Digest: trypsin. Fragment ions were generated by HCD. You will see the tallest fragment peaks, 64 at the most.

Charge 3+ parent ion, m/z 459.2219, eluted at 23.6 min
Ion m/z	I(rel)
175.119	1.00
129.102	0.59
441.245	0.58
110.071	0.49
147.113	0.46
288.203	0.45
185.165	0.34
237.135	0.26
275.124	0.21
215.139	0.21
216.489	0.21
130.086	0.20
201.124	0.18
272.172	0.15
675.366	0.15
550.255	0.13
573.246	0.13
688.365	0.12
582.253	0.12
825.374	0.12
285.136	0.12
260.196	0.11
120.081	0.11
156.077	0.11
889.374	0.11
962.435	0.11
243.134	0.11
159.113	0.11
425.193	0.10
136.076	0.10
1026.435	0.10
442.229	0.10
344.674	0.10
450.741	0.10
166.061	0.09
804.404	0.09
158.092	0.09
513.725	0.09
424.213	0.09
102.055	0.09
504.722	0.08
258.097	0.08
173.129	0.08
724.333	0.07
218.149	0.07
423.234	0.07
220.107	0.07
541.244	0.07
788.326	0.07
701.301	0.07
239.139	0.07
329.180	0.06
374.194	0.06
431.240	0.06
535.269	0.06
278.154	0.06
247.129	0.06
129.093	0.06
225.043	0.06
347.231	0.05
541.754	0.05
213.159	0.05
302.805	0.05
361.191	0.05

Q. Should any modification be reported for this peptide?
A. Yes, modified as follows: oxidation on M9.

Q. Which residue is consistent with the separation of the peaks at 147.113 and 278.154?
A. The residue mass of methionine (M) is 131.040, which matches the gap of 131.041.

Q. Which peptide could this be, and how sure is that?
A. IVHHTSFEM(+15.99)MK
Certainty: probable
Other candidates: IVHHTSFEMM(+15.99)K, outside chance

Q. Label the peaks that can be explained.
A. 147.113 is y1; 278.154 is y2; 425.193 is y3; 701.301 is y5; 788.326 is y6; 889.374 is y7; 1026.435 is y8; 513.725 is y8²⁺; 582.253 is y9²⁺; 213.159 is b2; 675.366 is b6; 129.102 is y1-H2O; 130.086 is y1-NH3; 361.191 is y3-CH4SO; 724.333 is y6-CH4SO; 962.435 is y8-CH4SO; 504.722 is y8-H2O²⁺; 550.255 is y9-CH4SO²⁺; 573.246 is y9-H2O²⁺; 329.180 is b6-H2O²⁺; 804.404 is b7-H2O; 185.165 is a2; 374.194 is internal VHH; 102.055 is immonium E; 110.071 is immonium H; 120.081 is immonium F